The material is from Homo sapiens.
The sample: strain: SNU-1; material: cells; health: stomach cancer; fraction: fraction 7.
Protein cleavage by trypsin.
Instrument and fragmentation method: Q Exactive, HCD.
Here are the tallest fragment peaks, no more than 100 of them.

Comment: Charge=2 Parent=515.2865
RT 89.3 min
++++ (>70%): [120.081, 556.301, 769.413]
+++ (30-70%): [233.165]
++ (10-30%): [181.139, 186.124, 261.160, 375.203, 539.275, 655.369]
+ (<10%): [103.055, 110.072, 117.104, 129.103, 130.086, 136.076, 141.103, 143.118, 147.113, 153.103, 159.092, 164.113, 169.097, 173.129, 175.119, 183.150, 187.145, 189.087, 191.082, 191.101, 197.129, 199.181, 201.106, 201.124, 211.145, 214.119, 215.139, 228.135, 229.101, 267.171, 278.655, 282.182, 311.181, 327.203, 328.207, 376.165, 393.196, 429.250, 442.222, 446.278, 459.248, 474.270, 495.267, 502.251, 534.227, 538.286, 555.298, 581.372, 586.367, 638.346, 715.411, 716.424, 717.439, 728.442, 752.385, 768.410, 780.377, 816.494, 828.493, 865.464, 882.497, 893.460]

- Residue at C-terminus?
  Arginine [R].

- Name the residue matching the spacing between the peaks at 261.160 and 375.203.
  The gap equals 114.043 and corresponds to asparagine (N), which has a residue mass of 114.043.

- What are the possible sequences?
  FLNVPMFR[Label:13C(6)]
Match confidence: 99%

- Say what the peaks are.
  imm(F) = 120.081 | y4 = 556.301 | y6 = 769.413 | a2 = 233.165 | b2 = 261.160 | b3 = 375.203 | y5 = 655.369 | y4-NH3 = 539.275 | y1 = 181.139 | internal NV-CO = 186.124 | y6-NH3 = 752.385 | y7 = 882.497 | internal LN = 228.135 | y2-NH3 = 311.181 | internal PM = 229.101 | y3 = 459.248 | internal NV = 214.119 | y2 = 328.207 | internal PM-CO = 201.106 | y7-NH3 = 865.464 | y3-NH3 = 442.222 | y4++ = 278.655 | a4 = 446.278 | y1-NH3 = 164.113 | b4 = 474.270 | internal LNV = 327.203 | y5-NH3 = 638.346 | internal VP = 197.129

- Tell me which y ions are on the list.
  y1, y2, y3, y4, y5, y6 and y7.

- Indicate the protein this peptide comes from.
  Exportin-1 (XPO1, O14980), residues 254 to 261.

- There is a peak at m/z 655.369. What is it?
  The identity of the m/z 655.369 peak is y5: the last 5 residues (VPMFR), charge 1+.

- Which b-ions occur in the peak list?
  b2, b3 and b4.